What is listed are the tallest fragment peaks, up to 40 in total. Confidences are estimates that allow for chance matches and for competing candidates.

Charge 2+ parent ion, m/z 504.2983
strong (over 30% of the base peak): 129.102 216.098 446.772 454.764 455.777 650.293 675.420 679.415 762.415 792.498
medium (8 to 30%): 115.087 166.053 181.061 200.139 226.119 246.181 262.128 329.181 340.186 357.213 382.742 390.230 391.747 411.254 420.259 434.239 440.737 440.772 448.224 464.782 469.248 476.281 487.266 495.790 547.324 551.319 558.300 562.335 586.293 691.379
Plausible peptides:
1. SQIKYAAKV [0.99]
PTMs: none
Calculated mass: 1006.5811 Da
Bond coverage: 5 of 8
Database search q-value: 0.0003
From protein: Antizyme inhibitor 1 (AZIN1, O14977)
Position in protein: 118-126
Organism: Homo sapiens
Fragment matches:
246.181 y2
551.319 y5
679.415 y6
792.498 y7
216.098 b2
329.181 b3
691.379 b6
762.415 b7
495.790 parent-NH3^2+
434.239 int KYAA

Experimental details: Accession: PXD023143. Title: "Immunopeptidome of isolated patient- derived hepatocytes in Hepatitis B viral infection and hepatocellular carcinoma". Origin (species): Homo sapiens. Sample conditions: extract: HLA-I bound peptides (immunoprecipitation). Undigested sample; no protease applied. Instrument and fragmentation method: Orbitrap Fusion Lumos, HCD.